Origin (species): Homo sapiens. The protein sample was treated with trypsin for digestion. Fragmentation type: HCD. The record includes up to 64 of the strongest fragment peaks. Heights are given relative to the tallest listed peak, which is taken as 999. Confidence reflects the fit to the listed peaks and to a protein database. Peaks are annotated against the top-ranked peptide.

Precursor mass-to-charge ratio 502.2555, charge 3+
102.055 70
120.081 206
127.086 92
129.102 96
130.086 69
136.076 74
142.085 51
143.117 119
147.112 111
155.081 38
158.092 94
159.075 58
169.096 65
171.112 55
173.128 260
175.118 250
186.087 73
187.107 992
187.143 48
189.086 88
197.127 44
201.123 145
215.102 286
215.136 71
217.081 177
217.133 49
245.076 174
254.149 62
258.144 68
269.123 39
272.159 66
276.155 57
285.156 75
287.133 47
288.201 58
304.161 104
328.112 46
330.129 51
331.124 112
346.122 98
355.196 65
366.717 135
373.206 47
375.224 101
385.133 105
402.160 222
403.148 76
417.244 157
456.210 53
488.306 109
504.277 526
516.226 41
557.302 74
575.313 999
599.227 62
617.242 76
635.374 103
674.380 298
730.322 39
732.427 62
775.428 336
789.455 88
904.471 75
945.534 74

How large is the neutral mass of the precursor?
1503.745 Da, calculated as (m/z − 1.00728) × 3.

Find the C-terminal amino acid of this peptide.
R (arginine).

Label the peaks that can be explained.
175.118 = y1; 304.161 = y2; 417.244 = y3; 504.277 = y4; 575.313 = y5; 674.380 = y6; 775.428 = y7; 945.534 = y9; 215.102 = b2; 330.129 = b3; 617.242 = b6; 730.322 = b7; 158.092 = y1-NH3; 287.133 = y2-NH3; 557.302 = y5-H2O; 599.227 = b6-H2O; 187.107 = a2; 143.117 = internal GI-CO; 159.075 = internal TG; 171.112 = internal GI; 173.128 = internal TV-CO; 187.143 = internal IT-CO; 197.127 = internal IT-H2O; 201.123 = internal TV; 215.136 = internal IT; 217.081 = internal DE-CO; 245.076 = internal DE; 254.149 = internal TGI-H2O; 258.144 = internal VAS; 272.159 = internal TGI; 328.112 = internal DET-H2O; 346.122 = internal DET; 373.206 = internal TGIT; 102.055 = imm. E

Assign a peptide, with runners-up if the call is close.
DVDETGITVASLER
Posterior probability: 99%
Next best: -

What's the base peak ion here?
m/z 575.313 represents y5, namely the last 5 residues (ASLER), charge 1+.